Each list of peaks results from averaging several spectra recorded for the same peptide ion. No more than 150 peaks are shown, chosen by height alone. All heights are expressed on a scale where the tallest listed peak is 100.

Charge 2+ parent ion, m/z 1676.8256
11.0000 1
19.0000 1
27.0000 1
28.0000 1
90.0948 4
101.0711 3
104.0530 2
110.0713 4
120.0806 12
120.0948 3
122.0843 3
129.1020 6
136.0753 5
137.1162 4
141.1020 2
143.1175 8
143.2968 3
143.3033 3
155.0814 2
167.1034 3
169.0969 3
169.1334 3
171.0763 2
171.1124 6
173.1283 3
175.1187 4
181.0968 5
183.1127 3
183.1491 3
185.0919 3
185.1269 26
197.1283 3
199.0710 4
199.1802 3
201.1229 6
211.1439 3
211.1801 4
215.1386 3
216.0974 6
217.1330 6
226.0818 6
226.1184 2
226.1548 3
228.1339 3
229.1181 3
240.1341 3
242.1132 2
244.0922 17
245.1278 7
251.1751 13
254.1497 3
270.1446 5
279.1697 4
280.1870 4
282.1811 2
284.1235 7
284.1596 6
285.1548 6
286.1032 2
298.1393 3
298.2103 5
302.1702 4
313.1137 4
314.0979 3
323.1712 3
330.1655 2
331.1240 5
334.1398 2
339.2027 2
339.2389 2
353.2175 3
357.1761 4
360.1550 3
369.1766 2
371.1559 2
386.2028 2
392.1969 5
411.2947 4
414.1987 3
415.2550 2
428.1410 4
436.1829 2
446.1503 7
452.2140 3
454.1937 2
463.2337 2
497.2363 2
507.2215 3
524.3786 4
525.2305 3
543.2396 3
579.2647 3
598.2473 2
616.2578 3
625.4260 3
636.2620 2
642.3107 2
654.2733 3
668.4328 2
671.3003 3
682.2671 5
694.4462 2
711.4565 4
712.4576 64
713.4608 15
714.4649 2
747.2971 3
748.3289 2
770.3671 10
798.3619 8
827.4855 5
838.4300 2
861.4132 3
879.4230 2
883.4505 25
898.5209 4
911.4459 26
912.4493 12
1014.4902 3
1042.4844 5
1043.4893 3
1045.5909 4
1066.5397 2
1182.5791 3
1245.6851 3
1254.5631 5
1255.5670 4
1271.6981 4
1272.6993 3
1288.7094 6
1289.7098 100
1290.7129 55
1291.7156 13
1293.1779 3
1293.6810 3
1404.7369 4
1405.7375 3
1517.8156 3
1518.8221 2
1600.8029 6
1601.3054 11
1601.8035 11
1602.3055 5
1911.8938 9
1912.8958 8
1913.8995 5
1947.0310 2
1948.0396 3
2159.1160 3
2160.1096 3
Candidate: GINESDMVLM[Carbamidomethyl]PDASTAVIDPFFADSTLIIR[Carbamidomethyl]
Confidence in the match: low, 50%
Lower-ranked matches: LDQMMESVSQLLQLARAGQSFSSGNYQHVK (very low, 15%)
Different peptides fit this precursor.
Peak annotations for the leading candidate: F immonium 120.0806, a2 143.1175, b3 285.1548, b2 171.1124, b4 414.1987, b6 616.2578, b7 747.2971, M immonium 104.0530, b6-H2O 598.2473, a4 386.2028

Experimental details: The sample is from Escherichia coli. Fragmentation = HCD.